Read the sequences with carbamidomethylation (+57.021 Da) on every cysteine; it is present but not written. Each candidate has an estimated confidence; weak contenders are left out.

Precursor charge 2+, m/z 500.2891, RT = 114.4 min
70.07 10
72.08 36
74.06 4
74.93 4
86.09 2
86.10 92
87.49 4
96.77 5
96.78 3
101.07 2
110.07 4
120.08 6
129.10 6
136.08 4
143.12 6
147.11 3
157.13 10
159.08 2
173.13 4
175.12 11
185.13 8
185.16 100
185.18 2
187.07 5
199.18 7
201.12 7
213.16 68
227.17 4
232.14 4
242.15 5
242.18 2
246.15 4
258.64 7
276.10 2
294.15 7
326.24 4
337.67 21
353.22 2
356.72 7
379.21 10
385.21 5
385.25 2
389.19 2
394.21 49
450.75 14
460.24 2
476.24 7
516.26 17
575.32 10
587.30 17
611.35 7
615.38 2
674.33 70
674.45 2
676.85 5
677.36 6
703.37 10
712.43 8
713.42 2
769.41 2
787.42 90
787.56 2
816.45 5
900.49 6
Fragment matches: y1 175.12, y2 232.14, y3 379.21, y4 516.26, y4++ 258.64, y5 587.30, y5++ 294.15, y6 674.33, y6++ 337.67, y7 787.42, y7++ 394.21, y8 900.49, y8++ 450.75, b2 213.16, b3 326.24, y7-H2O 769.41, y7-H2O++ 385.21, a2 185.16, internal-SA 159.08, internal-LS-CO 173.13, internal-IL-CO 199.18, internal-LS 201.12, internal-IL 227.17, imm(V) 72.08, imm(L/I) 86.10, imm(H) 110.07, imm(F) 120.08
Sequence: VILSAHFGR
Estimated confidence: very strong
Mods: none | Elemental formula: C46H74N14O11 | Calculated monoisotopic mass: 998.5661 Da | Intensity explained: 80% | Cleavages seen: 8 of 8 | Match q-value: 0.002 | Precursor neutral mass: 998.564 Da

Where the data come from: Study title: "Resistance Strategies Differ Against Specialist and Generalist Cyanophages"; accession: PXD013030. The sample: organism: Synechococcus; treatment: cyanophage infection. The proteins underwent trypsin digestion. Data were collected with HCD fragmentation on Q Exactive.